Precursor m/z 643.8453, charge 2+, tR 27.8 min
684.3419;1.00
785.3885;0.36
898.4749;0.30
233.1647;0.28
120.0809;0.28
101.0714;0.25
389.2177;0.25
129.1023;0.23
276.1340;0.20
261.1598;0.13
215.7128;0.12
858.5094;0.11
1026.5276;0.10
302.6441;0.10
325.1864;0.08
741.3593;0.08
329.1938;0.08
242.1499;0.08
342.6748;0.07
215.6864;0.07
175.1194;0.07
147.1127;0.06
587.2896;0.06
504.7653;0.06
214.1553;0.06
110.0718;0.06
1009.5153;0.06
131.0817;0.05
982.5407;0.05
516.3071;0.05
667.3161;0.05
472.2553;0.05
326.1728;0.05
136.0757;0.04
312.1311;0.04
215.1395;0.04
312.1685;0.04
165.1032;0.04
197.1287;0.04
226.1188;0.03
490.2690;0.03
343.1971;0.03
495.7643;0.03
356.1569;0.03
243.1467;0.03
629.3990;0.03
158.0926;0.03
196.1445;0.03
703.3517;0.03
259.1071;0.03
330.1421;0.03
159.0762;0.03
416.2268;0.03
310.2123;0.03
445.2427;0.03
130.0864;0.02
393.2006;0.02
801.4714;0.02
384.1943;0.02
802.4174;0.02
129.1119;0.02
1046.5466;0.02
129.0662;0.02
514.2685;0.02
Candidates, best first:
1) IFQLTPGNSPGR, probability 0.99
PTMs: none; Chemical formula: C57H91N17O17; Theoretical neutral mass: 1285.6779 Da; Precursor mass error: -1.4 ppm; Explained intensity: 72%; Taxon: Echinococcus multilocularis; Observed mass: 1285.676 Da; Residues the ladder does not order: I1-F2, G7-N8, P10-G11
Peak labels: y7 = 684.3419; y8 = 785.3885; y9 = 898.4749; a2 = 233.1647; imm. F = 120.0809; imm. Q = 101.0714; b3 = 389.2177; int(FQ) = 276.1340; b2 = 261.1598; y10 = 1026.5276; int(QLT-H2O) = 325.1864; y3 = 329.1938; int(QL) = 242.1499; y7(2+) = 342.6748; y1 = 175.1194; y6 = 587.2896; y10-H2O(2+) = 504.7653; int(QL-CO) = 214.1553; y10-NH3 = 1009.5153; y7-NH3 = 667.3161; int(LT) = 215.1395; y3-NH3 = 312.1685; int(LT-H2O) = 197.1287; int(FQLT) = 490.2690; int(QLT) = 343.1971; int(PGNS) = 356.1569; b2-H2O = 243.1467; y1-NH3 = 158.0926; y4 = 416.2268; y8(2+) = 393.2006; y8-H2O(2+) = 384.1943; imm. R = 129.1119

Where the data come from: The sample derives from Echinococcus multilocularis. Conditions of this sample: material: metacestode vesicle tissue; method: nanoLC C18, Q Exactive, data-dependent label-free. Protease used: trypsin. How were the ions fragmented? By HCD.